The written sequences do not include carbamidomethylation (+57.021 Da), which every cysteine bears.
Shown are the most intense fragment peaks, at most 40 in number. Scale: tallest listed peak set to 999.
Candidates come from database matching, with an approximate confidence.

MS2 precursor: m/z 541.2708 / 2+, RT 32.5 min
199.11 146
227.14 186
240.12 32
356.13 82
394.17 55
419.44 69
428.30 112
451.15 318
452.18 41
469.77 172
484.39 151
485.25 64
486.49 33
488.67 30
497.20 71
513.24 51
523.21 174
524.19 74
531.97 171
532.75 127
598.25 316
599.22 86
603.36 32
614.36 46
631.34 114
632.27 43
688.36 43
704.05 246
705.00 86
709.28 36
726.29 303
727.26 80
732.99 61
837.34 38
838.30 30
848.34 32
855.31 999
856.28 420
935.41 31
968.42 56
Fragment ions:
- 394.17: y3+
- 451.15: y4+
- 598.25: y5+
- 726.29: y6+
- 855.31: y7+
- 428.30: y7++
- 968.42: y8+
- 227.14: b2+
- 356.13: b3+
- 484.39: b4+
- 631.34: b5+
- 688.36: b6+
- 848.34: b7+
- 935.41: b8+
- 709.28: y6-NH3+
- 837.34: y7-H2O+
- 614.36: b5-NH3+
- 199.11: a2+
- 603.36: a5+
- 452.18: y4+ M+1
- 485.25: b4+ M+1
- 599.22: y5+ M+1
- 632.27: b5+ M+1
- 727.26: y6+ M+1
- 856.28: y7+ M+1
Putative IDs:
- LLEQFGCSK [99%]
Mods: only the fixed ones
Calculated mass: 1080.5274 Da
Matched intensity: 73%
Species: Chlamydomonas reinhardtii
Neutral mass: 1080.527 Da
Stretches of unproven order: none

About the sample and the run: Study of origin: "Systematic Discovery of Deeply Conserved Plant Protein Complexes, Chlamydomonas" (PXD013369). The sample was obtained from Chlamydomonas reinhardtii. The sample: run type: fraction series; material: whole cells; fraction: 50. Enzymatic digestion was performed using trypsin. Peptide fragmentation: CID. Low-resolution MS/MS; allow 0.5 m/z on fragment masses.